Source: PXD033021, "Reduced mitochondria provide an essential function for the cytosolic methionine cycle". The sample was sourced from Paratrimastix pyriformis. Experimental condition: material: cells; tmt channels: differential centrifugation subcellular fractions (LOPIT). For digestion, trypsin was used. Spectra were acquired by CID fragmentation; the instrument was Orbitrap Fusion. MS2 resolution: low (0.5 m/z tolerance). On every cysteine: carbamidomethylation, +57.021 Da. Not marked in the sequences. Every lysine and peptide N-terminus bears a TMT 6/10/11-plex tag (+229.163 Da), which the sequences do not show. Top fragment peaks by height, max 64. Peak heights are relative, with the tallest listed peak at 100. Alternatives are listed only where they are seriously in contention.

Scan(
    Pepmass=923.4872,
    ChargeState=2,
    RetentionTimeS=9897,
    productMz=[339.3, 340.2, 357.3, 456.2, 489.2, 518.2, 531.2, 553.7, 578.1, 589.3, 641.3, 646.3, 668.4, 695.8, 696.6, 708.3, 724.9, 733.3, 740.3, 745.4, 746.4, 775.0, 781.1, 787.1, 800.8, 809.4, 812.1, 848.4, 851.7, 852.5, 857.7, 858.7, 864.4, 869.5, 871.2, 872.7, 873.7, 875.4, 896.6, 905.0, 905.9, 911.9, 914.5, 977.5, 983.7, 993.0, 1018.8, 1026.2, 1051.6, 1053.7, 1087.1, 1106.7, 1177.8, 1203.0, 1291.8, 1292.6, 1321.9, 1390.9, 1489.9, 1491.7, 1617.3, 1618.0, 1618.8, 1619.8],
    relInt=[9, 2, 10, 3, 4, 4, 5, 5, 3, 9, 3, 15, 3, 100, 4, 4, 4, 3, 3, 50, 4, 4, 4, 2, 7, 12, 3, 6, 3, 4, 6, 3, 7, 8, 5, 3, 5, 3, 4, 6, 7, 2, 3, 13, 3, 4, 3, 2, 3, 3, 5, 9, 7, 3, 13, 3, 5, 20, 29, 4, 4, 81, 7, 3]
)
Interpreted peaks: {"y(3) +QPL": 357.3, "y(8)": 869.5, "b(3) +MGI": 531.2, "b(6) +SDM": 864.4, "b(7) +I": 977.5, "b(8) +E": 1106.7, "b(9) +A": 1177.8, "b(10) +N": 1291.8, "b(11) +V": 1390.9, "b(12) +V": 1489.9, "b(13) +Q": 1618.0, "y(3)-H2O": 339.3, "y(8)-H2O": 851.7, "y(8)-NH3": 852.5, "b(10)+i": 1292.6, "b(13)+i": 1618.8}
Leading candidate: MGISDMIEANVVQPL
ID confidence: confident
Modifications: only the fixed ones
Monoisotopic mass: 1844.9579 Da
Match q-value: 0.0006
Protein match: T-complex protein 1 subunit delta (PAPYR_8727, A0ABQ8UA52)
Protein's organism: Paratrimastix pyriformis
Termini: one end was not made by the enzyme